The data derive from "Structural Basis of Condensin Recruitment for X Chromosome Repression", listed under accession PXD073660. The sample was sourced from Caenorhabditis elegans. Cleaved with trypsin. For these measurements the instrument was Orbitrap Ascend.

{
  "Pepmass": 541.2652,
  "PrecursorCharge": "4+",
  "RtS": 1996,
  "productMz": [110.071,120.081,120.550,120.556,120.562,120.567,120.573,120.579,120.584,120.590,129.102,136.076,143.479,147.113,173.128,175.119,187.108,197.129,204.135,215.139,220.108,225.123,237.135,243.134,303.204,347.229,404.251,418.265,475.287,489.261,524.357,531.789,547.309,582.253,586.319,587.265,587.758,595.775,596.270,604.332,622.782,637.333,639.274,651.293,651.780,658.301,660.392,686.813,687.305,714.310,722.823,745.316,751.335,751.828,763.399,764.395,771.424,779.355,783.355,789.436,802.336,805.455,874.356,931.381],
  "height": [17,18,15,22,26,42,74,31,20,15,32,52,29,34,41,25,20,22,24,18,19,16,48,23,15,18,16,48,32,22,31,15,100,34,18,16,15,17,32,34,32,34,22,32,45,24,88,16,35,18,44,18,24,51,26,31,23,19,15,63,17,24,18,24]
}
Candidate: VHSEEYEK(+58.01)NQAEIEATVK (low)
Observed mass: 2161.032 Da
Marked peaks:
ion	m/z
y5	547.309
y6	660.392
y7	789.436
imm. Y	136.076
b12^2+	751.828
y4	418.265
b2	237.135
b10^2+	651.780
b11^2+	687.305
b5	582.253
y1	147.113
y1-18	129.102
y7-18	771.424
y3	347.229
b6	745.316
b7	874.356
imm. H	110.071
b9^2+	587.758